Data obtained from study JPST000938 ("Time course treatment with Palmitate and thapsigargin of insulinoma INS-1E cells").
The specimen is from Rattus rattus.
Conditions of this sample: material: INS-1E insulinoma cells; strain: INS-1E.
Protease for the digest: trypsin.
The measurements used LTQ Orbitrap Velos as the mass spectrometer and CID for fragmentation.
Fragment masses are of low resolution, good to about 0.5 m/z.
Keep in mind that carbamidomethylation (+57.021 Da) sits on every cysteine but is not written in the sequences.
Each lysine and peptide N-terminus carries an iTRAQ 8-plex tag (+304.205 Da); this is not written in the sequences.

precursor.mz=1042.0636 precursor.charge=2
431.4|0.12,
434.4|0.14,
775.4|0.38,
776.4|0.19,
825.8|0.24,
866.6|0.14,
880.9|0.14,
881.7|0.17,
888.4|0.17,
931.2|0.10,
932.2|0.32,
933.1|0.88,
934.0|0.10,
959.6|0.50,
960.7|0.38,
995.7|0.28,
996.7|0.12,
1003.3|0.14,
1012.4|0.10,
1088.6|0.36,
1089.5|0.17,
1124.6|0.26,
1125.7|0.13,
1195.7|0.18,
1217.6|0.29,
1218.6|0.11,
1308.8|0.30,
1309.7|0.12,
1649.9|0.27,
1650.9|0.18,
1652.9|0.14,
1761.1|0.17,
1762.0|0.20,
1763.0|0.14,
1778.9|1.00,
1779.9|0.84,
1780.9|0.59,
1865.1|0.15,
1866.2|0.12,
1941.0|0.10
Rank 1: EKEEALSQEQQR
Estimated confidence: 99%
Mods: only the fixed ones
Elemental formula: C73[13C]14H147N25[15N]2O31
Calculated monoisotopic mass: 2082.1167 Da
Error: -1.9 ppm
Explained intensity: 47%
Bonds covered: 7 of 11
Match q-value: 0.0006
Measured neutral mass: 2082.113 Da
Stretches of unproven order: S7-E9, Q10-R12
Interpreted peaks: {"959.6": "y8", "960.7": "y8 isotope", "775.4": "y6", "1088.6": "y9", "1308.8": "b6", "1217.6": "y10", "995.7": "b3", "1649.9": "y11", "1124.6": "b4", "776.4": "y6 isotope", "1195.7": "b5", "1650.9": "y11 isotope", "1089.5": "y9 isotope", "888.4": "y7", "1652.9": "b9", "434.4": "b1", "866.6": "b2", "1125.7": "b4 isotope", "431.4": "y3", "996.7": "b3 isotope", "1309.7": "b6 isotope", "1218.6": "y10 isotope"}